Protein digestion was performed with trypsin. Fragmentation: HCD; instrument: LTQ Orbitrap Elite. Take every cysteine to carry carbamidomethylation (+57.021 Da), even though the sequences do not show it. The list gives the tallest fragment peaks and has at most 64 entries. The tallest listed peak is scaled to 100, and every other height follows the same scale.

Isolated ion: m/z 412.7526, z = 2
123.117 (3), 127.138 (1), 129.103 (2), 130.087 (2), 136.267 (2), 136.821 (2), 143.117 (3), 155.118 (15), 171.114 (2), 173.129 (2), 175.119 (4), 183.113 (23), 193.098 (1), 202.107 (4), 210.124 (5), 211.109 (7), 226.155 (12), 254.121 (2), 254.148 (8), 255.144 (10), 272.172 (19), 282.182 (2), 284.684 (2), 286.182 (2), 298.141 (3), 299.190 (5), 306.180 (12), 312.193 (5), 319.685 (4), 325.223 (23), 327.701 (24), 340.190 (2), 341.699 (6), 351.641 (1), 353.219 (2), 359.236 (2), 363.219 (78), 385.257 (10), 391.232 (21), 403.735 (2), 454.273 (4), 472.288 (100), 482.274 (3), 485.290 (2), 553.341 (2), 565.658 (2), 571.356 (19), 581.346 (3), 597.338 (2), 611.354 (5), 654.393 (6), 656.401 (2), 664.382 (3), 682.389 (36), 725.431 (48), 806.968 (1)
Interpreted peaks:
| m/z | ion |
|---|---|
| 175.119 | y_1 +R |
| 272.172 | y_2 +P |
| 385.257 | y_3 +L |
| 597.338 | y_5 +PD |
| 725.431 | y_6 +K |
| 363.219 | y_6++ |
| 325.223 | b_3 +VKP |
| 553.341 | b_5 +DL |
| 255.144 | y_2-NH3 |
| 482.274 | y_4-H2O |
First choice: VKPDLPR
Certainty: 98%
Modified residues: none
Chemical formula: C37H65N11O10
Calculated mass: 823.4916 Da
Error: -1.1 ppm
Backbone bonds with an ion: 6 of 6
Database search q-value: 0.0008
Residues the ladder does not order: none